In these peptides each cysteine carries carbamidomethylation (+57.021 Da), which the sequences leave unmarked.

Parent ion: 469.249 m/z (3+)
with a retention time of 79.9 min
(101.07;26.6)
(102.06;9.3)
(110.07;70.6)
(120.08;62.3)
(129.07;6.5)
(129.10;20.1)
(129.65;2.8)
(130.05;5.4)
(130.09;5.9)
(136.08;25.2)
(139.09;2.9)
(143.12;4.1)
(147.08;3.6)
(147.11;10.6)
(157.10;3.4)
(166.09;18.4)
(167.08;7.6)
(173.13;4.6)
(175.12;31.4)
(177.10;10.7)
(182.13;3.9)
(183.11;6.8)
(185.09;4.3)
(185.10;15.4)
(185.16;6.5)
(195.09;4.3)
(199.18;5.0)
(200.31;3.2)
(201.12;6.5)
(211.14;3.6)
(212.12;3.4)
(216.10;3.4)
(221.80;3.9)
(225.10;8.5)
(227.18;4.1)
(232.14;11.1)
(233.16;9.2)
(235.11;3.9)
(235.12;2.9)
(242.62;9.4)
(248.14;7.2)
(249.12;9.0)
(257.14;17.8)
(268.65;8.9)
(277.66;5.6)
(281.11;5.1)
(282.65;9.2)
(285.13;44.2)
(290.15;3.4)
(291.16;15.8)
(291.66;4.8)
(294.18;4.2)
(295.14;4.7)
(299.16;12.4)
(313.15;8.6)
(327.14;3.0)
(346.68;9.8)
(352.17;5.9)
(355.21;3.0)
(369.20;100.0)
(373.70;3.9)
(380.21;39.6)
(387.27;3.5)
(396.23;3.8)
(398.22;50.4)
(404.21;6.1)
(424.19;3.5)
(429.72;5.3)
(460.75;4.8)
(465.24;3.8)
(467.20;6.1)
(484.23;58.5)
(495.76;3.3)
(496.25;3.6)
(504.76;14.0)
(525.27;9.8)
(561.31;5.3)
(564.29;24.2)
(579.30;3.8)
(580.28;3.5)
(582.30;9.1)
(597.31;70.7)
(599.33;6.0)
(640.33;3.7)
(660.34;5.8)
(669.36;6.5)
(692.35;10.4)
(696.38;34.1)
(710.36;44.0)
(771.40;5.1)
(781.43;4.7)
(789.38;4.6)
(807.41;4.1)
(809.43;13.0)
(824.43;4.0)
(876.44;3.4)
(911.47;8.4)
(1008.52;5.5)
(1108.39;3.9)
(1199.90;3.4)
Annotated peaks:
m/z 101.07: immonium Q
m/z 110.07: immonium H
m/z 120.08: immonium F
m/z 157.10: int. PS-28
m/z 167.08: int. PS-18
m/z 175.12: y1
m/z 185.09: int. PS
m/z 185.10: y3^2+
m/z 195.09: int. HG
m/z 211.14: int. LP
m/z 216.10: int. SQ
m/z 232.14: y2
m/z 242.62: y4^2+
m/z 248.14: b4^2+
m/z 257.14: a2
m/z 282.65: b5-18^2+
m/z 285.13: b2
m/z 290.15: y5-18^2+
m/z 291.66: b5^2+
m/z 295.14: int. PSQ-18
m/z 299.16: y5^2+
m/z 313.15: int. PSQ
m/z 346.68: b6-18^2+
m/z 352.17: y3-17
m/z 369.20: y3
m/z 380.21: b3-18
m/z 398.22: b3
m/z 404.21: y7-17^2+
m/z 465.24: int. VIDH
m/z 467.20: y4-17
m/z 484.23: y4
m/z 495.76: y9-18^2+
m/z 496.25: y9-17^2+
m/z 504.76: y9^2+
m/z 561.31: y10^2+
m/z 564.29: b5-18
m/z 579.30: y5-18
m/z 580.28: y5-17
m/z 582.30: b5
m/z 597.31: y5
m/z 640.33: int. PSQVID
m/z 692.35: b6-18
m/z 696.38: y6
m/z 710.36: b6
m/z 781.43: a7
m/z 807.41: y7-17
m/z 809.43: b7
m/z 824.43: y7
m/z 911.47: y8
m/z 1008.52: y9
Proposed peptides:
- HFLPSQVIDHGR 99%
Molecular formula: C63H96N20O17
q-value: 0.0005
From protein: Choline dehydrogenase, mitochondrial (CHDH, Q8NE62)
Precursor neutral mass: 1404.725 Da
Peptide ends: one end was not made by the enzyme
Order not shown by the fragments: H1-F2

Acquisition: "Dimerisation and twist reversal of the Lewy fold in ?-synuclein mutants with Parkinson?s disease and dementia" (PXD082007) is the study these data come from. Sample source (organism): Homo sapiens. Conditions of this sample: material: brain; extract: sarkosyl-insoluble fraction; clinical group: Parkinson's disease; method: label-free LC-MS/MS, Q Exactive Plus. The protease here was trypsin. Dissociation method: HCD.